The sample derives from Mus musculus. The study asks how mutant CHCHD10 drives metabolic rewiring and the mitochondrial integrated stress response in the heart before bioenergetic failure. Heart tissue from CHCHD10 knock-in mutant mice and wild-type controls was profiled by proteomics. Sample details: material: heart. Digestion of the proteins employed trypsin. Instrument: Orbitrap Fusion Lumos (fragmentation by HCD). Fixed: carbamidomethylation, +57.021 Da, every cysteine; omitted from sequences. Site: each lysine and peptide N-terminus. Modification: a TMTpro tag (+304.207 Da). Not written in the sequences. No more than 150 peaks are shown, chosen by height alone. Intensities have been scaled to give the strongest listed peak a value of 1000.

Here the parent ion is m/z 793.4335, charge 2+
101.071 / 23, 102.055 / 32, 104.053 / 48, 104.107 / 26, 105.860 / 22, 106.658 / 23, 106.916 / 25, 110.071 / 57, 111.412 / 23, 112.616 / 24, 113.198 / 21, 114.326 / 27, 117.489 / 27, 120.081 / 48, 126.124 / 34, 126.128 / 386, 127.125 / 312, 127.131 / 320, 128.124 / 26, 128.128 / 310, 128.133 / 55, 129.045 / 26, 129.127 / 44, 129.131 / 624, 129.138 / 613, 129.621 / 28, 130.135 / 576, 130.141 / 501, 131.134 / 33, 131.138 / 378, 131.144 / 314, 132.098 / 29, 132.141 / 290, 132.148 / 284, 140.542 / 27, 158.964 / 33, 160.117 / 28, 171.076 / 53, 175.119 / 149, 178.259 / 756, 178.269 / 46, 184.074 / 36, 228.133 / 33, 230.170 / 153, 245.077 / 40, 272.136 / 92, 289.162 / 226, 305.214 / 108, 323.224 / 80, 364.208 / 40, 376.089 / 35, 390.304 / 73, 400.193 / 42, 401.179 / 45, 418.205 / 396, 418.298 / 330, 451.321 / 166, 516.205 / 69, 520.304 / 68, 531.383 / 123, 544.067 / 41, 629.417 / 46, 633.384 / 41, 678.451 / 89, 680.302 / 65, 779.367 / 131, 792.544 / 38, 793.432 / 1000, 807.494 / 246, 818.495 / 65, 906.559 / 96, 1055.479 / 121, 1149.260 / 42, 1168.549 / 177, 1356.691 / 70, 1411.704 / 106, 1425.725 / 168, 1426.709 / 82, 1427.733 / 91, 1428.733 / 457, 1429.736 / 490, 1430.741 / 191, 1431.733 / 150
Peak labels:
y1: 175.119
y2: 289.162
y3: 418.205
y5: 680.302
y6: 779.367
y8: 1055.479
b1: 418.298
b2: 531.383
b3: 678.451
b4: 807.494
b5: 906.559
y2-NH3: 272.136
y3-H2O: 400.193
y3-NH3: 401.179
y4-NH3: 516.205
a1: 390.304
precursor 2+: 793.432
Imm-E: 102.055
Imm-F: 120.081
cleaved tag: 305.214
tag reporter: 126.124
tag reporter: 126.128
tag reporter: 127.125
tag reporter: 127.131
tag reporter: 128.124
tag reporter: 128.128
tag reporter: 128.133
tag reporter: 129.127
tag reporter: 129.131
tag reporter: 129.138
tag reporter: 130.135
tag reporter: 130.141
tag reporter: 131.134
tag reporter: 131.138
tag reporter: 131.144
tag reporter: 132.141
tag reporter: 132.148
Peptide: ILFEVFDENR
Conf.: 65%
Other possibilities: LLFEVFDENR - 35%
I/L variants: identical fragment masses.
Observed mass: 1584.852 Da